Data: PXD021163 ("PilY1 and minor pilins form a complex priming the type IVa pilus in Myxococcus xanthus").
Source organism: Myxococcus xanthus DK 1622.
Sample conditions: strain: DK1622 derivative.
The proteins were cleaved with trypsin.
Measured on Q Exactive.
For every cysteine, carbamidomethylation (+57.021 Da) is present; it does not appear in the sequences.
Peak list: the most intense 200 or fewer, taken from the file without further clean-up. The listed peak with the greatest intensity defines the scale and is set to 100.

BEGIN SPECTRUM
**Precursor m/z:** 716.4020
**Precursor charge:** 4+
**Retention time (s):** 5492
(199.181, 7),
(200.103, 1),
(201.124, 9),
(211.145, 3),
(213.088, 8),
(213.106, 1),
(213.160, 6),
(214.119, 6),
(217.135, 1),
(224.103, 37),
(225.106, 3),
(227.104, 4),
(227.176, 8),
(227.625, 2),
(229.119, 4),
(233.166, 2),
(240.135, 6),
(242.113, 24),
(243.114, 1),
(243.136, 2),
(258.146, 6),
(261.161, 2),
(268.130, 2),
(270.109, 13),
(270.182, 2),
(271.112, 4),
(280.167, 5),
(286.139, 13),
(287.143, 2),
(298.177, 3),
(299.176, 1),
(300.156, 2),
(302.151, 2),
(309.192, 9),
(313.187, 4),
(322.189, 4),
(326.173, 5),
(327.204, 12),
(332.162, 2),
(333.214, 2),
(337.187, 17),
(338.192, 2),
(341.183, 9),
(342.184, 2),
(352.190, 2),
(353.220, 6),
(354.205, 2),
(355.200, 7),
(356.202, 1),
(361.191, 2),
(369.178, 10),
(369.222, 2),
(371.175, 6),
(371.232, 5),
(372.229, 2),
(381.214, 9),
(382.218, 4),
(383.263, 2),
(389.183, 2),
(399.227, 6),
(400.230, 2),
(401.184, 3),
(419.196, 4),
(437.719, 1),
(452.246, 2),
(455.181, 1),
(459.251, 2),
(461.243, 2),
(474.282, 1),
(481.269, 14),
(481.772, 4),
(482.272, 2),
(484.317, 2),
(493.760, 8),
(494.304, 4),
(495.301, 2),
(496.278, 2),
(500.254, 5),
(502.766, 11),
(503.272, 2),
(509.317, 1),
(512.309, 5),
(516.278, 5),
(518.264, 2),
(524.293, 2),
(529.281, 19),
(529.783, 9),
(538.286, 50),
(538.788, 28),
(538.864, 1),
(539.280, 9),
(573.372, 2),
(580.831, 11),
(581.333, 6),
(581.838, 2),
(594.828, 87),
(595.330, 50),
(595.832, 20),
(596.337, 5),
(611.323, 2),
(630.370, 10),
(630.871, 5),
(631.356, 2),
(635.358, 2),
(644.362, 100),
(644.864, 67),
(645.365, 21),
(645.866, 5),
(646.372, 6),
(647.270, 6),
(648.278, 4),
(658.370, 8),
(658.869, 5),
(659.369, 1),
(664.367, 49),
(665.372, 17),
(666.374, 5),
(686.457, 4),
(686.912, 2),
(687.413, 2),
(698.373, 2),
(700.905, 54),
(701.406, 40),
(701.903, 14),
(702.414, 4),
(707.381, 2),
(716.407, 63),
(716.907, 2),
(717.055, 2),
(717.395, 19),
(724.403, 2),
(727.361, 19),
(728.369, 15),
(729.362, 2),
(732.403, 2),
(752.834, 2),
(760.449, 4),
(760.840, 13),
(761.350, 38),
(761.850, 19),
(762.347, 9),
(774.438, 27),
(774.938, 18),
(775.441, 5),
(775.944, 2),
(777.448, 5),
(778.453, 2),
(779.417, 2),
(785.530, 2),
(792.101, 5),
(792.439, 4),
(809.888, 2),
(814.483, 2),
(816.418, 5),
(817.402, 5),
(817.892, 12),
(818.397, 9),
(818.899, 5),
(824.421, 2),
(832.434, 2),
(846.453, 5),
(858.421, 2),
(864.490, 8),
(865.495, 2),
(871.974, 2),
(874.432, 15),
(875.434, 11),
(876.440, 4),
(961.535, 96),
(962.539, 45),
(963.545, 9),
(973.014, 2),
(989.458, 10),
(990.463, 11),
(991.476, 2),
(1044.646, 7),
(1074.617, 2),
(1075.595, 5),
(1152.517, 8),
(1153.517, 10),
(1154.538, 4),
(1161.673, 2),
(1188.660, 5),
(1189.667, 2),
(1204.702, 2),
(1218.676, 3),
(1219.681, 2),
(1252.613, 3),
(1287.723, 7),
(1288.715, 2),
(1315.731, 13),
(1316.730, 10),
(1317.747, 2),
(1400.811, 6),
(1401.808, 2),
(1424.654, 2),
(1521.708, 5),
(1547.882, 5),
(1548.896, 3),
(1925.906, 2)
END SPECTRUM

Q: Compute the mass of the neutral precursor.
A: The expression (m/z − 1.00728) × 4 evaluates to 2861.579 Da.

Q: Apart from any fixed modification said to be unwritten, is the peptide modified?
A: No reportable modification.

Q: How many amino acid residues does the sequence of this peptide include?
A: The peptide is 28 residues long.

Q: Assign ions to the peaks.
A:
333.214	y3
496.278	y4
664.367	y6
777.448	y7
864.490	y8
961.535	y9
481.269	y9++
1074.617	y10
1161.673	y11
1218.676	y12
1315.731	y13
658.370	y13++
509.317	b5
846.453	b8
452.246	b9++
502.766	b10++
538.286	b11++
1188.660	b12
594.828	b12++
1287.723	b13
644.362	b13++
1400.811	b14
700.905	b14++
1547.882	b15
774.438	b15++
493.760	b10-H2O++
529.281	b11-H2O++
635.358	b13-H2O++
716.407	precursor++++
201.124	int(SL)
211.145	int(PL)
213.160	int(LV)
224.103	int(PGS-H2O)
233.166	int(LF-CO)
240.135	int(GSL-H2O)
242.113	int(PGS)
258.146	int(GSL)
261.161	int(LF)
280.167	int(SLP-H2O)
298.177	int(SLP)
302.151	int(FPG)
332.162	int(PAY)
355.200	int(PGSL)
389.183	int(FPGS)
419.196	int(PAYS)
518.264	int(PAYSV)
539.280	int(PGSLPS)
225.106	int(PGS-H2O) isotope
243.114	int(PGS) isotope
356.202	int(PGSL) isotope
481.772	y9++ isotope
482.272	y9++ 2nd isotope
503.272	b10++ isotope
529.783	b11-H2O++ isotope
538.788	b11++ isotope
595.330	b12++ isotope
595.832	b12++ 2nd isotope
596.337	b12++ 3rd isotope
644.864	b13++ isotope
645.365	b13++ 2nd isotope
645.866	b13++ 3rd isotope
658.869	y13++ isotope
659.369	y13++ 2nd isotope
665.372	y6 isotope
666.374	y6 2nd isotope
701.406	b14++ isotope
701.903	b14++ 2nd isotope
774.938	b15++ isotope
775.441	b15++ 2nd isotope
775.944	b15++ 3rd isotope
778.453	y7 isotope
865.495	y8 isotope
962.539	y9 isotope
963.545	y9 2nd isotope
1189.667	b12 isotope
1219.681	y12 isotope
1316.730	y13 isotope
1401.808	b14 isotope
1548.896	b15 isotope

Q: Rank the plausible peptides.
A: ARAPLHAEGTALVLFPGSLPSIPAYSVK
Conf.: high
Looks chimeric with: EGVLLLPGDVYDFPGNHFR (3+, m/z 715.70): b3 286.139, y2 322.189, b4 399.227, b5 512.309, y6 727.361, y7 874.432, y8 989.458, y9 1152.517